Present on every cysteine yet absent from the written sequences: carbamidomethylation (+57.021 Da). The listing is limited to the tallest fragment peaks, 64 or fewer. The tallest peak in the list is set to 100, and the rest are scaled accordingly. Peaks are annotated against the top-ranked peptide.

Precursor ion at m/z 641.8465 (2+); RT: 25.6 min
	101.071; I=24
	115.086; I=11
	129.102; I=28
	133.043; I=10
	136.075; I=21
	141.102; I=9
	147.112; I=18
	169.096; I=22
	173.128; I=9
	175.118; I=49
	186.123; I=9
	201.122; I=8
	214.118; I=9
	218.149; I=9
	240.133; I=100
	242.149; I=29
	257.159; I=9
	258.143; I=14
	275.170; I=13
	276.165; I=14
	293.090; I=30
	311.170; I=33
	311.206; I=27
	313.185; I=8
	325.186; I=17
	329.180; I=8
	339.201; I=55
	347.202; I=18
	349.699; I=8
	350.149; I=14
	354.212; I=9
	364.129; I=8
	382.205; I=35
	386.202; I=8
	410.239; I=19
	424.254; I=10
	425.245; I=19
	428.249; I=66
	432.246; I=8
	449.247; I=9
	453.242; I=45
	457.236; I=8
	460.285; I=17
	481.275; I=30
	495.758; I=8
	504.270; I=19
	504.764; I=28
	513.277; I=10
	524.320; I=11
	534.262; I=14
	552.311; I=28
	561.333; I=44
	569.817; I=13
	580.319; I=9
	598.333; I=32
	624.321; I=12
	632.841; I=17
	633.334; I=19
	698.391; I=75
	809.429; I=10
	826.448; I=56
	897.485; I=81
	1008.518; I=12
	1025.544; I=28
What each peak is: 101.071 -> immonium Q | 173.128 -> internal-SL-CO | 175.118 -> y_1 | 201.122 -> internal-SL | 240.133 -> b_3-H2O | 242.149 -> internal-LQ | 258.143 -> b_3 | 276.165 -> y_2 | 311.170 -> internal-SLQ-H2O | 313.185 -> internal-LQA | 329.180 -> internal-SLQ | 347.202 -> y_3 | 349.699 -> y_6 2+ | 386.202 -> b_4 | 449.247 -> y_8 2+ | 457.236 -> b_5 | 460.285 -> y_4 | 504.764 -> y_9-NH3 2+ | 513.277 -> y_9 2+ | 561.333 -> y_5 | 569.817 -> y_10 2+ | 632.841 -> p-H2O 2+ | 633.334 -> p-NH3 2+ | 698.391 -> y_6 | 809.429 -> y_7-NH3 | 826.448 -> y_7 | 897.485 -> y_8 | 1008.518 -> y_9-NH3 | 1025.544 -> y_9
Call: GSLQAQHTLATR, probability 0.99
Modifications: none | Formula: C53H91N19O18 | Theoretical neutral mass: 1281.6789 Da | Precursor error: -0.4 ppm | Matched intensity: 52% | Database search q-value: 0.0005 | Observed mass: 1281.678 Da | Residues whose order the peaks leave open: G1-S2

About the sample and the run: Proteins were cut into peptides with trypsin. Data were collected with HCD fragmentation on Q Exactive Plus.